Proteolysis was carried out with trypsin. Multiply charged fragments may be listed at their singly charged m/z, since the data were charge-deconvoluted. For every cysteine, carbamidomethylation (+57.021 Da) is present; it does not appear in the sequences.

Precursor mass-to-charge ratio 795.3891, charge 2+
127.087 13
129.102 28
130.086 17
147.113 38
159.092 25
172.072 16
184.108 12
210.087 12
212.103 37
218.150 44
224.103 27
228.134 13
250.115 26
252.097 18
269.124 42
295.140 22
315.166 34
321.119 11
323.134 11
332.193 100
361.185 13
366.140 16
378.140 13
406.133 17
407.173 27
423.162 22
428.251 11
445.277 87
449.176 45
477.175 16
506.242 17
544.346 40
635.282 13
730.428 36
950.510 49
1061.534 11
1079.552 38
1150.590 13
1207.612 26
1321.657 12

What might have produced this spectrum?
  NGPNGAEGYWVINAK (almost certain)

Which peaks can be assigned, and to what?
ion	m/z
y(1)-18	129.102
y(1)-17	130.086
y(1)	147.113
imm. W	159.092
b(2)	172.072
internal PN-28	184.108
internal PN	212.103
y(2)	218.150
internal IN	228.134
b(3)-17	252.097
b(3)	269.124
y(3)-17	315.166
y(3)	332.193
b(4)-17	366.140
internal GYW	407.173
b(5)-17	423.162
y(4)-17	428.251
y(4)	445.277
internal GYWV	506.242
y(5)	544.346
y(6)	730.428
y(8)	950.510
y(9)-18	1061.534
y(9)	1079.552
y(10)	1150.590
y(11)	1207.612
y(12)	1321.657

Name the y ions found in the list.
y1, y2, y3, y4, y5, y6, y8, y9, y10, y11 and y12.

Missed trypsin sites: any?
No missed sites.